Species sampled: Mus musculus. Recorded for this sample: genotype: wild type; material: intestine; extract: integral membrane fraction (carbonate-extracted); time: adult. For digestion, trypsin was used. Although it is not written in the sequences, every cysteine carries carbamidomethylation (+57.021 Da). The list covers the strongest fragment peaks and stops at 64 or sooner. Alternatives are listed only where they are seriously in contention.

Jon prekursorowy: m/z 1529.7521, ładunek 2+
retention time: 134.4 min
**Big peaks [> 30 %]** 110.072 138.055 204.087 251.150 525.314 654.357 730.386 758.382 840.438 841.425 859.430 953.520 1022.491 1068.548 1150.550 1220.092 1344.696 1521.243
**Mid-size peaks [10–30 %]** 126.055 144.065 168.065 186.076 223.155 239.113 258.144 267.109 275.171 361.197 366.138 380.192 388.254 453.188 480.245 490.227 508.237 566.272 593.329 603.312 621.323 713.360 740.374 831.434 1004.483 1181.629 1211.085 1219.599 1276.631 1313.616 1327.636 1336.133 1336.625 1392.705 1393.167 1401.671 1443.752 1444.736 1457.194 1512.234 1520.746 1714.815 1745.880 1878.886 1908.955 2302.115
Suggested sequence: GLSSYLHTYQYSNTVYLDLWEHLQK (99%)
Calculated monoisotopic mass: 3057.4872 Da | Mass error: +0.8 ppm | Intensity explained: 78% | Bonds covered: 18 of 24 | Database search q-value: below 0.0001 | Taxon: Mus musculus | Residues whose order the peaks leave open: G1-S3, S4-Y5, S12-T14, Q24-K25
Explained peaks: {"imm. H": 110.072, "int. LH-28": 223.155, "int. HT": 239.113, "int. LH": 251.150, "b3": 258.144, "int. EH": 267.109, "y2": 275.171, "int. EHL": 380.192, "y3": 388.254, "int. WEH": 453.188, "a5": 480.245, "b5-18": 490.227, "b5": 508.237, "y4": 525.314, "int. LWEH": 566.272, "a6": 593.329, "b6-18": 603.312, "b6": 621.323, "y5": 654.357, "a7": 730.386, "b7-18": 740.374, "b7": 758.382, "a8": 831.434, "y6": 840.438, "b8-18": 841.425, "b8": 859.430, "y7": 953.520, "b9-18": 1004.483, "b9": 1022.491, "y8": 1068.548, "b10": 1150.550, "y9": 1181.629, "y19-17^2+": 1211.085, "y19^2+": 1219.599, "y19^2+ M+1": 1220.092, "b11": 1313.616, "b22^2+": 1336.133, "b22^2+ M+1": 1336.625, "y10": 1344.696, "y11": 1443.752, "precursor-18^2+": 1520.746, "precursor-17^2+": 1521.243, "b15": 1714.815, "y14": 1745.880, "y15": 1908.955}